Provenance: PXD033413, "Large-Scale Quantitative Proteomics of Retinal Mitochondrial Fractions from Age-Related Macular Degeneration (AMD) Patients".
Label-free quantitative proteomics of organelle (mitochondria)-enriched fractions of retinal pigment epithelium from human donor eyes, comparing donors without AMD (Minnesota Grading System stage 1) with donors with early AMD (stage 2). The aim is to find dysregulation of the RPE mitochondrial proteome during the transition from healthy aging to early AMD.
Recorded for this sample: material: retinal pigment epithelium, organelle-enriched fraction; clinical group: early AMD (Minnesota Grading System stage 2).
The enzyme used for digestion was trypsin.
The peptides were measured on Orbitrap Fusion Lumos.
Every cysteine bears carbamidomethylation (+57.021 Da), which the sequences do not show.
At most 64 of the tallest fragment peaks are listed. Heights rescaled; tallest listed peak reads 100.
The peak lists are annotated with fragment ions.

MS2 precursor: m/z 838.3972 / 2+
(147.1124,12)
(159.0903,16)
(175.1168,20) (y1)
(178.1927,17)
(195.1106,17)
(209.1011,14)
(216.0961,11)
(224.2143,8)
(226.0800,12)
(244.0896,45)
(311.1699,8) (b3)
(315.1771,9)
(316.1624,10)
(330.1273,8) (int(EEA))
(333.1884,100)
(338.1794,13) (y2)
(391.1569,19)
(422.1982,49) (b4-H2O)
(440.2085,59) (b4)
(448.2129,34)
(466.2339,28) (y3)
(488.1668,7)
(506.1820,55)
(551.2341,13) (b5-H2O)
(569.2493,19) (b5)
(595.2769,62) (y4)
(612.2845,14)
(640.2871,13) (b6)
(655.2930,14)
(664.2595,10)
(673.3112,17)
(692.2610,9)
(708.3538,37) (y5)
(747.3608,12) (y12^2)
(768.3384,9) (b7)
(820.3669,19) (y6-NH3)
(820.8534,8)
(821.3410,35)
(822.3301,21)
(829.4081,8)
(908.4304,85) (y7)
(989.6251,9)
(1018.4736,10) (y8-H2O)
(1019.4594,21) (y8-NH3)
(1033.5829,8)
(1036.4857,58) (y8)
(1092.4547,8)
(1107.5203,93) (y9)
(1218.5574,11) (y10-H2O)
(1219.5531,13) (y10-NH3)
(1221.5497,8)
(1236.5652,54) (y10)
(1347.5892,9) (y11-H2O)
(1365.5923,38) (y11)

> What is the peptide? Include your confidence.
  [Gln->pyro-Glu]-QAKEEAQAEIEQYR, very strong, 99%